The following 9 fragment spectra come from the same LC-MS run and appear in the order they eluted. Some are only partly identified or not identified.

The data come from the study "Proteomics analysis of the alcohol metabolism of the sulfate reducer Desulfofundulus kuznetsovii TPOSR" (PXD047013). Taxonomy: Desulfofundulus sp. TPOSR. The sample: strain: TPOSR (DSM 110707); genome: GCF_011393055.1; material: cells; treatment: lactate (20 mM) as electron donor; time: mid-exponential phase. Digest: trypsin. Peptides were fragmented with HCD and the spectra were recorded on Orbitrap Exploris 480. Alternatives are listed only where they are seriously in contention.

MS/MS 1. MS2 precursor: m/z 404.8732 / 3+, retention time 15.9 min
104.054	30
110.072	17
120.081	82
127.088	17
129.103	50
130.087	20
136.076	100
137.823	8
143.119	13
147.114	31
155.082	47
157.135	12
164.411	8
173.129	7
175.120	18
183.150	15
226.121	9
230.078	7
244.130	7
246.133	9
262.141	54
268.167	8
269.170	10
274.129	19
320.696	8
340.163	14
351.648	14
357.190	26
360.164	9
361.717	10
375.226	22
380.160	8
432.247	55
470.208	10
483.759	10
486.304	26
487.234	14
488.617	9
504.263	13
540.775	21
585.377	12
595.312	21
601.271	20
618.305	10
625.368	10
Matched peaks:
- 147.114: y1 +K
- 262.141: y2 +D
- 375.226: y3 +L
- 432.247: y4 +G
- 595.312: y5 +Y
- 357.190: b3 +KNN
- 504.263: b4 +F
- 618.305: b5 +N
- 129.103: y1-18
- 130.087: y1-17
- 244.130: y2-18
- 226.121: b2-17
- 340.163: b3-17
- 487.234: b4-17
- 601.271: b5-17
- 120.081: F immonium
- 136.076: Y immonium
Sequence: KNNFNYGLDK
Assignment confidence: near certain
Also possible: none
Modified residues: none | Formula: C54H81N15O17 | Share of listed intensity explained: 58%

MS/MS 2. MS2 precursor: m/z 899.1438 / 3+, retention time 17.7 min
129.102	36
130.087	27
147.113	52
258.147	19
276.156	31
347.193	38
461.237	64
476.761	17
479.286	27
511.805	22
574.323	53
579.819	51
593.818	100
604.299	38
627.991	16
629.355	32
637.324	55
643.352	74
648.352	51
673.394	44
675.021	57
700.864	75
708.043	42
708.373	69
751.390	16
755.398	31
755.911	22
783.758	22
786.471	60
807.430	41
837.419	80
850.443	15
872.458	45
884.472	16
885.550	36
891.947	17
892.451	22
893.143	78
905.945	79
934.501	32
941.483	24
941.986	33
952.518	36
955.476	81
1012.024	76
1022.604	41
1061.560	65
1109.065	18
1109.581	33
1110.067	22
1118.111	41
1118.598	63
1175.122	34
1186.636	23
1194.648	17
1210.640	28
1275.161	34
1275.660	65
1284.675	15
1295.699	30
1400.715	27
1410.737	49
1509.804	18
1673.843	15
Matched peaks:
- 147.113: y1 +K
- 276.156: y2 +E
- 347.193: y3 +A
- 461.237: y4 +N
- 574.323: y5 +I
- 673.394: y6 +V
- 786.471: y7 +I
- 885.550: y8 +V
- 1022.604: y9 +H
- 511.805: y9^2
- 1194.648: y11 +GD
- 1295.699: y12 +T
- 648.352: y12^2
- 1410.737: y13 +D
- 1509.804: y14 +V
- 755.398: y14^2
- 872.458: y16^2 +PH
- 1109.065: y20^2
- 479.286: b4
- 952.518: b8
- 476.761: b8^2
- 1186.636: b10 +PH
- 593.818: b10^2
- 643.352: b11^2 +V
- 1400.715: b12 +D
- 700.864: b12^2
- 751.390: b13^2 +T
- 1673.843: b15 +GD
- 837.419: b15^2
- 905.945: b16^2 +H
- 955.476: b17^2 +V
- 1012.024: b18^2 +I
- 1061.560: b19^2 +V
- 1118.111: b20^2 +I
- 1175.122: b21^2 +N
- 1210.640: b22^2 +A
- 1275.161: b23^2 +E
- 129.102: y1-18
- 130.087: y1-17
- 258.147: y2-18
- 934.501: b8-18
- 1109.581: b20-17^2
- 893.143: parent-18^3
- 1275.660: b23^2 M+1
Sequence: GKHRPQFTPHVDTGDHVIVINAEK
Assignment confidence: near certain
Also possible: none
Modified residues: none | Formula: C119H187N37O35 | Share of listed intensity explained: 74%

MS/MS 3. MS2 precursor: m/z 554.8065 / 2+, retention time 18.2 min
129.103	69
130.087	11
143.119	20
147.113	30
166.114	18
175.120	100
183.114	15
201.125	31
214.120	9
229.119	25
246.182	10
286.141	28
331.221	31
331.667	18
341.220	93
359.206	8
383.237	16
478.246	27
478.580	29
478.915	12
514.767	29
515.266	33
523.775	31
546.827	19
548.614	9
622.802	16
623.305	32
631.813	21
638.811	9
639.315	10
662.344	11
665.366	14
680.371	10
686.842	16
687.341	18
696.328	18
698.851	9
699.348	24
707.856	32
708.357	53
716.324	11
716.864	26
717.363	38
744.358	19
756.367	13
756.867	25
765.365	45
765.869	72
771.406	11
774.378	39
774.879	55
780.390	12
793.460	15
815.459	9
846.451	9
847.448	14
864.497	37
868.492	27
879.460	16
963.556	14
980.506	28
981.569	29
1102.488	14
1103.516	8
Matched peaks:
- 175.120: y1 +R
- 665.366: y5
- 780.390: y6 +D
- 879.460: y7 +V
- 980.506: y8 +T
Sequence: KTVDLDVYR
Assignment confidence: very likely
Also possible: none
Modified residues: none | Formula: C49H81N13O16 | Share of listed intensity explained: 11%

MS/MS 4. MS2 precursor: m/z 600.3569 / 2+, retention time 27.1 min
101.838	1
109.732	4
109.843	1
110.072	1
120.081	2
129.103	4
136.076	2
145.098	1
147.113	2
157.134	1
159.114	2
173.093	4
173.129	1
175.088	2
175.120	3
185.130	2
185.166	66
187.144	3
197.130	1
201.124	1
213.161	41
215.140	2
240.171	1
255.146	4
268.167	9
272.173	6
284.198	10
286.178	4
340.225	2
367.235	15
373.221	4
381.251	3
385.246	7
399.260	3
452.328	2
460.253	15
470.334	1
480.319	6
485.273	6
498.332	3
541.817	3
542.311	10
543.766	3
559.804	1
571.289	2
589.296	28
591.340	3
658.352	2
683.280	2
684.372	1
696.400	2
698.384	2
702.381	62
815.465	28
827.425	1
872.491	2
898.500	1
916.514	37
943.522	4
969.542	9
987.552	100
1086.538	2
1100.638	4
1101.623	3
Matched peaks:
- 175.120: y1 +R
- 272.173: y2 +P
- 373.221: y3 +T
- 460.253: y4 +S
- 589.296: y5 +E
- 702.381: y6 +L
- 815.465: y7 +I
- 916.514: y8 +T
- 987.552: y9 +A
- 1100.638: y10 +I
- 213.161: b2 +VI
- 284.198: b3 +A
- 385.246: b4 +T
- 498.332: b5 +I
- 255.146: y2-17
- 571.289: y5-18
- 684.372: y6-18
- 898.500: y8-18
- 969.542: y9-18
- 485.273: y9-18^2
- 541.817: y10-18^2
- 542.311: y10-17^2
- 367.235: b4-18
- 480.319: b5-18
- 185.166: a2
- 470.334: a5
- 145.098: int(AT-28)
- 157.134: int(IA-28)
- 173.093: int(AT)
- 185.130: int(IA)
- 187.144: int(TI-28)
- 197.130: int(TI-18)
- 215.140: int(TI)
- 268.167: int(IAT-18)
- 286.178: int(IAT)
- 399.260: int(IATI)
Sequence: VIATILESTPR
Assignment confidence: near certain
Also possible: none
Modified residues: none | Formula: C53H94N14O17 | Share of listed intensity explained: 90%

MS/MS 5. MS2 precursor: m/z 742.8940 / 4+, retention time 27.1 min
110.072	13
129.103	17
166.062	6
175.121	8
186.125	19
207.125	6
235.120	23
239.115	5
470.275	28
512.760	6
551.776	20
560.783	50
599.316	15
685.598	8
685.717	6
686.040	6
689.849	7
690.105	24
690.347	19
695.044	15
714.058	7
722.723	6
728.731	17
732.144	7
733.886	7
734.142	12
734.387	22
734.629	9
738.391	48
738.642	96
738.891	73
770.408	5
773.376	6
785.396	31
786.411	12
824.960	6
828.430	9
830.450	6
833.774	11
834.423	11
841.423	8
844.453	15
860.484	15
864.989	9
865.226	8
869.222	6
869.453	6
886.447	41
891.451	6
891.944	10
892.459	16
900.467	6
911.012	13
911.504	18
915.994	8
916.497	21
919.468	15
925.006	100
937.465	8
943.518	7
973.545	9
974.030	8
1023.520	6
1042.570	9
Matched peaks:
- 175.121: y1 +R
- 470.275: y4 +PTP
- 599.316: y5 +E
- 785.396: y6 +W
- 886.447: y7 +T
- 1023.520: y8 +H
- 560.783: y9^2 +P
- 773.376: y14^2
- 841.423: b8
- 824.960: b16^2
- 860.484: b17^2 +A
- 925.006: b18^2 +E
- 973.545: b19^2 +P
- 695.044: b20^3 +H
- 728.731: b21^3 +T
- 833.774: b23^3 +WE
- 551.776: y9-18^2
- 512.760: b10-17^2
- 915.994: b18-18^2
- 916.497: b18-17^2
- 738.391: parent-18^4
- 738.642: parent-17^4
- 207.125: int(PH-28)
- 235.120: int(PH)
- 239.115: int(HT)
- 110.072: H immonium
- 738.891: parent-17^4 M+1
Sequence: QVGGDRVEVTRLLPAGAEPHTWEPTPR
Assignment confidence: very likely
Also possible: none
Modified residues: none | Formula: C130H206N40O40 | Share of listed intensity explained: 64%

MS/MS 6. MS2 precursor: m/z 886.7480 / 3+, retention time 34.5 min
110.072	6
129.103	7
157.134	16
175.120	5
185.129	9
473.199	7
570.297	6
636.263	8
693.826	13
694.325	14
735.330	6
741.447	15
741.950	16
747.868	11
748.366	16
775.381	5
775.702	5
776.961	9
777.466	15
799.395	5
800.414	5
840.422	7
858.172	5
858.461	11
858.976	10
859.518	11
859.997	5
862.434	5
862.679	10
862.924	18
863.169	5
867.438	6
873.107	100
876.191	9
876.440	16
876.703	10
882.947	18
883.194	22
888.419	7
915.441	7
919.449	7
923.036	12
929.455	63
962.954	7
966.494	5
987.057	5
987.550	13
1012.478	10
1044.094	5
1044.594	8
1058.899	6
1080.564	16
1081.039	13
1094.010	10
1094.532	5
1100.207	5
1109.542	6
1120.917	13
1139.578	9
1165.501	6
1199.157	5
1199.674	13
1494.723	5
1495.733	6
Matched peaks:
- 175.120: y1 +R
- 799.395: y6
- 1139.578: y9 +PKD
- 570.297: y9^2
- 1494.723: y13
- 747.868: y13^2
- 473.199: b4
- 636.263: b5 +Y
- 735.330: b6 +V
- 110.072: H immonium
- 748.366: y13^2 M+1
- 1495.733: y13 M+1
Sequence: MGFHYVEGGWPGSNPKDMAFFQR
Assignment confidence: very likely
Also possible: none
Modified residues: none | Formula: C122H168N32O32S2 | Share of listed intensity explained: 12%

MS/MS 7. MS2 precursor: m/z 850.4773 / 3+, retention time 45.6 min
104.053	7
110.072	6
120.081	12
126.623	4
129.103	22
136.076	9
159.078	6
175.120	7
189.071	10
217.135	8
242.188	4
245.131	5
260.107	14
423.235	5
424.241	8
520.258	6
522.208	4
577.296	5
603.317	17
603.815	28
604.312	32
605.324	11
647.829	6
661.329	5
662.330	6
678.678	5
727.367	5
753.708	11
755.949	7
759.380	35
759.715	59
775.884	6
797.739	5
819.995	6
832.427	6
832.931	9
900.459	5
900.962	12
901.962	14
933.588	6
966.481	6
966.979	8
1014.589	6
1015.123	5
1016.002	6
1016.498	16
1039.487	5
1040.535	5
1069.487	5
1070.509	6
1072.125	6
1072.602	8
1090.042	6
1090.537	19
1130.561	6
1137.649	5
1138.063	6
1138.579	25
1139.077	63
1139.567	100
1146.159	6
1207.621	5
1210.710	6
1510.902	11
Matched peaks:
- 1510.902: y13
- 755.949: y13^2
- 819.995: y14^2 +K
- 1014.589: y17^2 +YLL
- 1072.125: y18^2 +D
- 189.071: b2 +MG
- 260.107: b3 +A
- 522.208: b5 +FD
- 520.258: b9^2
- 129.103: y1-18
- 104.053: M immonium
- 120.081: F immonium
- 136.076: Y immonium
Sequence: MGAFDYLLKPLQINDLIETVKK
Assignment confidence: very likely
Also possible: none
Modified residues: none | Formula: C118H193N27O33S | Share of listed intensity explained: 15%

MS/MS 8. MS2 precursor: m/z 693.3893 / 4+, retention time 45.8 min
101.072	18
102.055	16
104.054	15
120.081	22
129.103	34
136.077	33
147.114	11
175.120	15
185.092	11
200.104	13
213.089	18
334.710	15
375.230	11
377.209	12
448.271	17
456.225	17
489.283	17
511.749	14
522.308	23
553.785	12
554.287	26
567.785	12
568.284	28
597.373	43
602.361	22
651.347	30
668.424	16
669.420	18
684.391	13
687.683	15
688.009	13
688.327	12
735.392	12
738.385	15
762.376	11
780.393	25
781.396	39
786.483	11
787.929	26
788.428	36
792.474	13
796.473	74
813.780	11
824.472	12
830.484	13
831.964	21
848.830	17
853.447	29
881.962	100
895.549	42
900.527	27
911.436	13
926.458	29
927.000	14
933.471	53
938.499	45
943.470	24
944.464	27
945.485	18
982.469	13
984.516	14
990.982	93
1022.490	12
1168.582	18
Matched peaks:
- 147.114: y1 +K
- 830.484: y7
- 787.929: y14^2
- 853.447: y15^2 +M
- 881.962: y16^2 +G
- 938.499: y17^2 +L
- 597.373: b5
- 668.424: b6 +A
- 334.710: b6^2
- 796.473: b7 +Q
- 895.549: b8 +V
- 448.271: b8^2
- 735.392: b14^2
- 813.780: b22^3
- 129.103: y1-18
- 101.072: Q immonium
- 102.055: E immonium
- 104.054: M immonium
- 788.428: y14^2 M+1
Sequence: RLDVLAQVLGMSADELKTELQQGKK
Assignment confidence: very likely
Also possible: none
Modified residues: none | Formula: C119H208N34O39S | Share of listed intensity explained: 38%

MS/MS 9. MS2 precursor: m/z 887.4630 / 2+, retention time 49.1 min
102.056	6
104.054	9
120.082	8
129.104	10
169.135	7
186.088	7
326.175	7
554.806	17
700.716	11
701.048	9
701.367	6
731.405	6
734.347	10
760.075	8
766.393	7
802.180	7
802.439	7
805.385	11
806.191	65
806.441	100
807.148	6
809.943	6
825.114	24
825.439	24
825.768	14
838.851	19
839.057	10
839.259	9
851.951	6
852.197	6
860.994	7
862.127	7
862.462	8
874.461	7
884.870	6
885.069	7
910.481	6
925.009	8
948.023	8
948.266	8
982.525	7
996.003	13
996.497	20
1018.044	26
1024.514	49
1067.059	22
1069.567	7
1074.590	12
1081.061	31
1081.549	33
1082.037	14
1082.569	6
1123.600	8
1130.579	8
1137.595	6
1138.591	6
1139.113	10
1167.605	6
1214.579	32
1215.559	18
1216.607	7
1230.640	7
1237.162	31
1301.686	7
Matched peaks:
- 734.347: y7
- 805.385: y8 +A
- 102.056: E immonium
Sequence: QRDTLELIASENAASR
Assignment confidence: toss-up
Also possible: none